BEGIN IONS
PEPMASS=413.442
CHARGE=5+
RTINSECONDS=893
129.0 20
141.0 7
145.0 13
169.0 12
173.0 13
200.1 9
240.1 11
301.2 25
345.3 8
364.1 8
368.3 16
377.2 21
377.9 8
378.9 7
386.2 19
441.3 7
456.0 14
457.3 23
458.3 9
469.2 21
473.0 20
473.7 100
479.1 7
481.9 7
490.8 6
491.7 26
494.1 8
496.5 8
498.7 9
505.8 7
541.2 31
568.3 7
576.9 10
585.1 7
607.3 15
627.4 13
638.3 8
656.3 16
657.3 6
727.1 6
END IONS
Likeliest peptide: TAAAKPAAKTAAEKPAAKPAAK (0.99)
Molecular formula: C91H159N27O27
Share of listed intensity explained: 40%
Bond coverage: 11 of 21
Source protein: Polyhydroxyalkanoate granule-associated protein GA2 (PP_5007, Q88D21)
Protein's organism: Pseudomonas putida
Assignments: y4 (386.2) | y6 (585.1) | y7 (656.3) | y8 2+ (377.2) | y9 2+ (441.3) | y10 2+ (505.8) | y12 2+ (576.9) | y13 2+ (627.4) | y15 2+ (727.1) | b2 (173.0) | b11 2+ (491.7) | y1-H2O (129.0) | y2-H2O (200.1) | y7-H2O (638.3) | a2 or y3 2+ (145.0) | y11 2+ or y17 3+ (541.2) | y7 13C (657.3)

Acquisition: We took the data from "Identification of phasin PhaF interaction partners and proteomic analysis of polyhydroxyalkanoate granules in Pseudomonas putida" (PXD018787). Material from Pseudomonas putida KT2440 was analysed. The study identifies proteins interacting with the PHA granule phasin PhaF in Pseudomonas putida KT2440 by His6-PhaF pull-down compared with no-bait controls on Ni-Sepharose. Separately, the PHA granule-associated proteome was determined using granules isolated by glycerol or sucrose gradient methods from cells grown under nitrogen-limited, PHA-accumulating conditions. Sample conditions: strain: KT2440; material: soluble cell lysate, Ni-Sepharose eluate; treatment: His6-PhaF bait pull-down; medium: M63 nitrogen-limited minimal medium with 15 mM sodium octanoate; time: 24 hours; extract: Ni-Sepharose affinity elution. Digest: trypsin. Note that the data were acquired on LTQ Orbitrap Velos with CID fragmentation. Fragment tolerance: 0.5 m/z.